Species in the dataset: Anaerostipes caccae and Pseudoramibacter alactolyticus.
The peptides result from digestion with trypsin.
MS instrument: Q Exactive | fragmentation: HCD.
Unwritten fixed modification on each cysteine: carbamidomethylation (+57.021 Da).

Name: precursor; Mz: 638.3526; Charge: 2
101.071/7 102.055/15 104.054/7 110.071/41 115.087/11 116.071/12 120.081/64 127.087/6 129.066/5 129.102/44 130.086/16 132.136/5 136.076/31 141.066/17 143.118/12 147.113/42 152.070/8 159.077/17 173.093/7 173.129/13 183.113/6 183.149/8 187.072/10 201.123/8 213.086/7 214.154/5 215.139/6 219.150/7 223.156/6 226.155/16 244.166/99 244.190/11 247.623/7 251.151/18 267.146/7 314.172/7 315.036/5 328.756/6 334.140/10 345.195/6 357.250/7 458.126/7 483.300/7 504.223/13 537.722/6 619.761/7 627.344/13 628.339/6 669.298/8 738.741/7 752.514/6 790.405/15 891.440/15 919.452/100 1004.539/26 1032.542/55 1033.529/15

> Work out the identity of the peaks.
{"147.113": "y1", "244.166": "y2", "357.250": "y3", "627.344": "b5", "314.172": "b5(2+)", "790.405": "b6", "919.452": "b7", "1032.542": "b8", "129.102": "y1-H2O", "130.086": "y1-NH3", "226.155": "y2-H2O", "1004.539": "a8", "102.055": "Imm-E", "136.076": "Imm-Y"}

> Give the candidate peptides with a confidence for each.
RIEEVYEIPK - 0.99

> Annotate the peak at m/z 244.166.
What appears at m/z 244.166 is y2, namely the last 2 residues (PK), charge 1+.

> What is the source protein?
Cytidylate kinase (ANACAC_01462, B0MD19, Anaerostipes caccae), residues 157 to 166.

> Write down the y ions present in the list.
y1, y2 and y3.